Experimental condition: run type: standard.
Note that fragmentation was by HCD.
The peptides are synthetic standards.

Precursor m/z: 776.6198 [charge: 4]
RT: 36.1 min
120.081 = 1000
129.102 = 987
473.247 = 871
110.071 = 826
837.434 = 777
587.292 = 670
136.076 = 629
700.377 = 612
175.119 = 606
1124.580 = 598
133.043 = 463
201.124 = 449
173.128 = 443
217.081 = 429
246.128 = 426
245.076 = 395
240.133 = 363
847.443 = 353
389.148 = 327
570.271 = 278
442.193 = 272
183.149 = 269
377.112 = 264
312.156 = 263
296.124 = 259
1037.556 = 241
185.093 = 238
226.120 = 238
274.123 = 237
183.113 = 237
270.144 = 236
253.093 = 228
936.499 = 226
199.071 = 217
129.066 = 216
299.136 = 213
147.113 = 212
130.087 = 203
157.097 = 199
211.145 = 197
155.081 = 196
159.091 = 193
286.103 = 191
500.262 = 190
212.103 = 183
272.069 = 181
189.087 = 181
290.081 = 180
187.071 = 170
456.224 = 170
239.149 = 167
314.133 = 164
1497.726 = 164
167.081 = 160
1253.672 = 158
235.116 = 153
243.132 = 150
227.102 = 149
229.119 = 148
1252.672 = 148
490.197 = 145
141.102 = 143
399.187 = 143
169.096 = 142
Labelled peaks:
| m/z | ion |
|---|---|
| 175.12 | y1+ +R |
| 473.25 | y4+ +PNS |
| 587.29 | y5+ +N |
| 700.38 | y6+ +L |
| 837.43 | y7+ +H |
| 936.50 | y8+ +V |
| 1037.56 | y9+ +T |
| 1124.58 | y10+ +S |
| 1252.67 | y11+ +K |
| 847.44 | y15++ |
| 201.12 | b2+ +IS |
| 490.20 | b4+ +EC(cam) |
| 456.22 | y4-NH3+ |
| 570.27 | y5-NH3+ |
| 183.11 | b2-H2O+ |
| 312.16 | b3-H2O+ |
| 173.13 | a2+ |
| 157.10 | int PS-CO |
| 167.08 | int PS-H2O |
| 185.09 | int PS |
| 189.09 | int ST |
| 199.07 | int SE-H2O |
| 212.10 | int NP |
| 217.08 | int SE |
| 227.10 | int EP |
| 229.12 | int LD |
| 243.13 | int LE |
| 245.08 | int DE |
| 246.13 | int C(cam)L-CO |
| 272.07 | int EC(cam)-H2O |
| 274.12 | int C(cam)L |
| 290.08 | int EC(cam) |
| 296.12 | int EPS-H2O |
| 299.14 | int PNS |
| 314.13 | int EPS |
| 377.11 | int SEC(cam) |
| 389.15 | int C(cam)LD |
| 442.19 | int PSEQ |
| 110.07 | H immonium |
| 120.08 | F immonium |
| 133.04 | C(cam) immonium |
| 1253.67 | y11+ isotope |
Peptide call: ISEC(cam)LDEFSSLEPSEQKSTVHLNPNSR (fairly high, 90%)
Mods: carbamidomethylation on C4 | Molecular formula: C130H207N37O49S | Precursor error: -2.0 ppm | Matched intensity: 72% | Precursor neutral mass: 3102.450 Da